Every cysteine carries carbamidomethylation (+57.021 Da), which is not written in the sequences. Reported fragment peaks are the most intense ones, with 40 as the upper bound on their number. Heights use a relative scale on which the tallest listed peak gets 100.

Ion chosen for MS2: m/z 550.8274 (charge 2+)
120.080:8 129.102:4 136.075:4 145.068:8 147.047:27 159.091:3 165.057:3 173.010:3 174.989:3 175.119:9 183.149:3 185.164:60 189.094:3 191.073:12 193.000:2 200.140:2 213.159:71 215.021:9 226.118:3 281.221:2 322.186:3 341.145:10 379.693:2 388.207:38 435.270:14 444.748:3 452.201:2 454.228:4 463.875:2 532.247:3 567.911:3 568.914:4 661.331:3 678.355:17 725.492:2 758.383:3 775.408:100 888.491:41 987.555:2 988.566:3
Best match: IVLPQDLFR
Reliability: secure, 99%
PTMs: none
Formula: C52H85N13O13
Calculated monoisotopic mass: 1099.6390 Da
Matched intensity: 78%
Bonds covered: 7 of 8
Ion assignments: y1 = 175.119; y2 = 322.186; y3 = 435.270; y5 = 678.355; y6 = 775.408; y6 2+ = 388.207; y7 = 888.491; y7 2+ = 444.748; y8 = 987.555; b2 = 213.159; y5-NH3 = 661.331; y6-NH3 = 758.383; y6-NH3 2+ = 379.693; a2 = 185.164; internal PQ = 226.118; internal PQD = 341.145; internal LPQD = 454.228; F immonium = 120.080

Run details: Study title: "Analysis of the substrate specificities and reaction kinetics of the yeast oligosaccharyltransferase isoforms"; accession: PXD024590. Sampled organism(s): Saccharomyces cerevisiae. The study compares the two isoforms of the yeast oligosaccharyltransferase complex, containing either Ost3p or Ost6p, purified from engineered strains that express only one isoform. Mass spectrometry of the purified complexes measured glycosylation site occupancy (after EndoH treatment) and site-specific glycan profiles on the complex glycoproteins Stt3p, Wbp1p and Ost1p. Kinetic assays with synthetic peptides and lipid-linked oligosaccharides were done separately by UPLC. Sample details: strain: BY4742 derivative; material: purified oligosaccharyltransferase complex; genotype: OST3 complex only (ost6 deletion, OST3 overexpression, OST4-1D4 tag); extract: tryptic peptides, EndoH deglycosylated. The sample was digested using trypsin. MS/MS on Q Exactive, fragmentation by HCD.